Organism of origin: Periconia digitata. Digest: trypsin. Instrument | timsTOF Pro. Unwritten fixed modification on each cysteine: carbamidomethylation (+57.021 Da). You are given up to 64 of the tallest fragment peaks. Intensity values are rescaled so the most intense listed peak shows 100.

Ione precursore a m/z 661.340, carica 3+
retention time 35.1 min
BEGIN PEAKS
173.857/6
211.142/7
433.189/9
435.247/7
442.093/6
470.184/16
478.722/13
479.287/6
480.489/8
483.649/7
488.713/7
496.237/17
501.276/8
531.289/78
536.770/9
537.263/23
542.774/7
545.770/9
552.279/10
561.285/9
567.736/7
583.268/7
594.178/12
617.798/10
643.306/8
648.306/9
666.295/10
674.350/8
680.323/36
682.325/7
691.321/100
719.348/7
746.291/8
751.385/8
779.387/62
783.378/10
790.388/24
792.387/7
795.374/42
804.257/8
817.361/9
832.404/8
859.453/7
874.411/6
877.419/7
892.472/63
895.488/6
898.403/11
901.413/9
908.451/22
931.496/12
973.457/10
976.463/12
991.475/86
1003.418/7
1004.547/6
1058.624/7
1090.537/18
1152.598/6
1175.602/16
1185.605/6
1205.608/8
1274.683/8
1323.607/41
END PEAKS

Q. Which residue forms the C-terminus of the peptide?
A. Lysine, symbol K.

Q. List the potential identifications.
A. APDGEPLVIVNSVCPGMVK, 0.99

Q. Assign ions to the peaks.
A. {"y6": 691.32, "y9": 991.48, "y5": 531.29, "b9": 892.47, "b8": 779.39, "b7": 680.32, "y7": 790.39, "y10-NH3^2": 537.26, "y10": 1090.54, "y9^2": 496.24, "b5": 470.18, "y9-H2O": 973.46, "y10^2": 545.77, "y10-H2O^2": 536.77, "y8": 877.42, "int PL": 211.14, "y11-H2O": 1185.61}

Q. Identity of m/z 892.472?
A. The m/z 892.472 peak is b9, meaning the first 9 residues (APDGEPLVI), charge 1+.

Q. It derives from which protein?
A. Uncharacterized protein (PDIGIT_LOCUS2445, A0A9W4U3W4), residues 234 to 252.

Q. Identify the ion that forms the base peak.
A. The signal at m/z 691.321 corresponds to y6, namely the last 6 residues (CPGMVK), charge 1+.